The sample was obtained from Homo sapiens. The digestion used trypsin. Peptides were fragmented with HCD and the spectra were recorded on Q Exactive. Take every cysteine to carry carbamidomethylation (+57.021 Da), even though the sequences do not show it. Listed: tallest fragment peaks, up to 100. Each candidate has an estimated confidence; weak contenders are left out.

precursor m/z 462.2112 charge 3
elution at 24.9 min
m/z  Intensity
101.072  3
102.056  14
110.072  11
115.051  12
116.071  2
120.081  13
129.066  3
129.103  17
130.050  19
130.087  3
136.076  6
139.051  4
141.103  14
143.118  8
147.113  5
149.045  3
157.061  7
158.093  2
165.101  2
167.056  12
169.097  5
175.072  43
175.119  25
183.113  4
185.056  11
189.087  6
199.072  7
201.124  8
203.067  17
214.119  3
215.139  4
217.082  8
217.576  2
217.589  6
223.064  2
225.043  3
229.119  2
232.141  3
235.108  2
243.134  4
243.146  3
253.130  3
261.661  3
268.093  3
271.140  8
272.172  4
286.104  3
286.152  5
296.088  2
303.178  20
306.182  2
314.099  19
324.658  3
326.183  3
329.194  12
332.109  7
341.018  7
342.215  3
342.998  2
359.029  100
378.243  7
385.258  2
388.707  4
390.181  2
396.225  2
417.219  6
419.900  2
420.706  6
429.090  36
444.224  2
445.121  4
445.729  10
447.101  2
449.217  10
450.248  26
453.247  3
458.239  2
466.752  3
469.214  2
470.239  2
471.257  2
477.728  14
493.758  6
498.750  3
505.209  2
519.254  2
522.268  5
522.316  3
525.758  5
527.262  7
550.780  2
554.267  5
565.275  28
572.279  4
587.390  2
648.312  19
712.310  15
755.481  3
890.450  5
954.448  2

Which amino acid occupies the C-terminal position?
Arginine (R).

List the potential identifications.
DSEVK(+114.04)M(+15.99)DFQR
Est. probability: 0.99
Lower-ranked matches: n/a

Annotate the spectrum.
175.119: y1, 303.178: y2, 450.248: y3, 565.275: y4, 712.310: y5, 954.448: y6, 477.728: y6²⁺, 527.262: y7²⁺, 203.067: b2, 332.109: b3, 158.093: y1-NH3, 286.152: y2-NH3, 648.312: y5-CH4SO, 890.450: y6-CH4SO, 445.729: y6-CH4SO²⁺, 469.214: y6-NH3²⁺, 185.056: b2-H2O, 314.099: b3-H2O, 175.072: a2, 453.247: internal EVK(+114.04)-H2O, 471.257: internal EVK(+114.04), 505.209: internal K(+114.04)M(+15.99)D, 101.072: Q immonium, 102.056: E immonium, 120.081: F immonium